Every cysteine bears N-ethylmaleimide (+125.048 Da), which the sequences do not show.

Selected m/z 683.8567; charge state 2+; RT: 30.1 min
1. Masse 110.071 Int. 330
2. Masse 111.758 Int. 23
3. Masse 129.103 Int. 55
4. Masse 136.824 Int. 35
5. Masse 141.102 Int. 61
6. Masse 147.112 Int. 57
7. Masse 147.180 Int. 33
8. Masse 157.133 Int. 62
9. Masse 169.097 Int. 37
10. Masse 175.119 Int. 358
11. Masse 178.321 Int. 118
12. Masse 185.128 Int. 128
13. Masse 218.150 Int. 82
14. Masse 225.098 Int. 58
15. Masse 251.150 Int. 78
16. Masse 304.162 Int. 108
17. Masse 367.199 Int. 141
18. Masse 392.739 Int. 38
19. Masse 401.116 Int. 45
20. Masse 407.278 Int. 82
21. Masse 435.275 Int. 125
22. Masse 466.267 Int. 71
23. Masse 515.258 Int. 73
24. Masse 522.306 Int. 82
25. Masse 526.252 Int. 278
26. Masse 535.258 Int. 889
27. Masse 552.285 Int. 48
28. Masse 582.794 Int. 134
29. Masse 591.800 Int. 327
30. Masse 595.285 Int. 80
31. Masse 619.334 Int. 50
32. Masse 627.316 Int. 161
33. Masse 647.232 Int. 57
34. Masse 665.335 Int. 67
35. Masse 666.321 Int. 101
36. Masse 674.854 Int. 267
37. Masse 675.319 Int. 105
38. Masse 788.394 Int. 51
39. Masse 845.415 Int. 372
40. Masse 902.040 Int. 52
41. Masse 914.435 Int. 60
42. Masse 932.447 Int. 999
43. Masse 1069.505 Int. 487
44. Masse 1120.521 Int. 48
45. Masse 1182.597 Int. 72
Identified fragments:
y1 +R	175.119
y2 +E	304.162
y6	788.394
y7 +G	845.415
y8 +S	932.447
y9 +H	1069.505
y9²⁺	535.258
y10 +I	1182.597
y10²⁺	591.800
y11²⁺ +A	627.316
b2 +IA	185.128
b4 +IH	435.275
b5 +S	522.306
y8-H2O	914.435
y9-H2O²⁺	526.252
y10-H2O²⁺	582.794
a2	157.133
a4	407.278
precursor-H2O²⁺	674.854
internal HS	225.098
internal IH	251.150
immonium H	110.071
Match: IAIHSGLNQEER
P(correct): 99%
Other contenders: none close
Mods: none | Formula: C57H95N19O20 | Precursor mass error: -0.9 ppm | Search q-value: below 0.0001 | Neutral mass: 1365.699 Da | Order not shown by the fragments: L7-E10

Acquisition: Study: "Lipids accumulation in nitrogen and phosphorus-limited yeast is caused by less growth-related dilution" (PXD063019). The study's record names Yarrowia lipolytica and Rhodotorula toruloides. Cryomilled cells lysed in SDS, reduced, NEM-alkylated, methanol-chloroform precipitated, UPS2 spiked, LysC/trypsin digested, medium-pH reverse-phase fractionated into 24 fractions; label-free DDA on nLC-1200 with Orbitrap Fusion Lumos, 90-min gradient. Experimental condition: strain: IFO0880; material: cells; method: label-free data-dependent acquisition, Orbitrap Fusion Lumos. The proteins underwent trypsin digestion. The technique used to fragment the peptides was HCD.